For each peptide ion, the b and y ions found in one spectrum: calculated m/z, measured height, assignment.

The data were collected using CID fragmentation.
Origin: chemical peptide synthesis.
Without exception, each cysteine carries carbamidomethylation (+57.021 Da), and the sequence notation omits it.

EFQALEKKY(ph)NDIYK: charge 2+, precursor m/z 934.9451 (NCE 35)
277.118	1	b2
310.176	12	y2
405.177	7	b3
423.260	16	y3
423.721	5	b7++
476.214	7	b4
487.769	4	b8++
512.231	1	y7++
576.278	2	y8++
589.298	8	b5
609.284	2	b9++
640.800	4	y9++
652.330	8	y5
666.305	2	b10++
697.342	6	y10++
718.341	15	b6
723.819	3	b11++
732.860	19	y11++
780.361	9	b12++
796.890	8	y12++
846.436	7	b7
861.892	78	b13++
870.424	100	y13++
895.360	42	y6
974.531	9	b8
1023.455	26	y7
1151.550	26	y8
1217.560	2	b9
1280.592	12	y9
1331.603	1	b10
1393.676	6	y10
1446.630	12	b11
1464.713	2	y11
1559.714	25	b12
1722.777	3	b13
1739.840	2	y13

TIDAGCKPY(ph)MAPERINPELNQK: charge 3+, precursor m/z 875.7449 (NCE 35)
275.171	5	y2
330.166	9	b3
373.679	2	b7++
389.214	16	y3
401.203	5	b4
458.225	2	b5
502.298	30	y4
543.720	5	b9++
556.315	16	y9++
618.255	9	b6
631.341	2	y5
669.362	30	y11++
693.285	7	b12++
704.881	14	y12++
728.394	56	y6
746.350	19	b7
770.401	14	y13++
835.857	21	b14++
842.437	26	y7
843.403	100	b8
891.916	40	y14++
892.399	21	b15++
949.420	40	b16++
955.521	51	y8
997.947	2	b17++
1004.490	28	y16++
1062.468	56	b18++
1084.505	7	y17++
1086.433	5	b9
1111.622	5	y9
1113.016	12	y18++
1119.010	16	b19++
1148.534	37	y19++
1176.032	37	b20++
1206.048	28	y20++
1217.473	5	b10
1240.664	28	y10
1288.510	16	b11
1337.717	9	y11
1514.606	5	b13

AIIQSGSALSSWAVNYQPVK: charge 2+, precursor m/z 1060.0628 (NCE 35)
343.234	19	y3
426.271	1	b4
471.293	9	y4
513.303	2	b5
570.325	1	b6
634.356	14	y5
639.828	2	y11++
657.357	6	b7
728.394	11	b8
731.888	4	y13++
748.399	82	y6
841.478	27	b9
847.467	41	y7
911.460	17	y17++
918.504	60	y8
928.510	16	b10
968.002	14	y18++
1015.542	9	b11
1104.584	45	y9
1191.616	54	y10
1201.621	14	b12
1272.658	22	b13
1278.648	100	y11
1371.727	45	b14
1391.732	51	y12
1462.769	17	y13
1485.770	12	b15
1549.801	10	y14
1606.822	17	y15
1648.833	31	b16
1693.854	18	y16
1776.891	61	b17
1821.913	3	y17
1973.013	9	b19

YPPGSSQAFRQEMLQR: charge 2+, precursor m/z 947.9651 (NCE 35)
303.178	4	y2
416.262	5	y3
502.230	4	b5
546.267	5	b10++
547.302	47	y4
554.290	4	y8++
589.809	9	y9++
653.838	13	y10++
674.818	5	b12++
676.345	13	y5
697.354	11	y11++
717.320	4	b7
740.870	7	y12++
769.381	25	y13++
788.357	22	b8
796.880	11	b14++
804.403	25	y6
817.907	100	y14++
860.909	11	b15++
866.433	60	y15++
935.426	4	b9
960.504	7	y7
1091.527	15	b10
1107.573	5	y8
1178.610	5	y9
1219.585	9	b11
1348.628	55	b12
1479.669	15	b13
1480.733	5	y12
1537.754	15	y13
1592.753	16	b14
1634.807	9	y14
1720.811	40	b15

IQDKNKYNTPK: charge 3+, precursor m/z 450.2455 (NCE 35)
147.113	4	y1
173.110	2	y3++
230.132	2	y4++
242.150	27	b2
243.140	4	b4++
244.166	6	y2
311.663	2	y5++
345.213	3	y3
357.177	12	b3
364.208	8	b6++
375.711	1	y6++
432.732	18	y7++
459.256	6	y4
485.272	5	b4
496.780	25	y8++
502.762	3	b8++
553.285	100	b9++
554.293	83	y9++
599.315	3	b5
601.812	11	b10++
618.323	46	y10++
622.320	11	y5
727.410	2	b6
750.414	2	y6
864.457	3	y7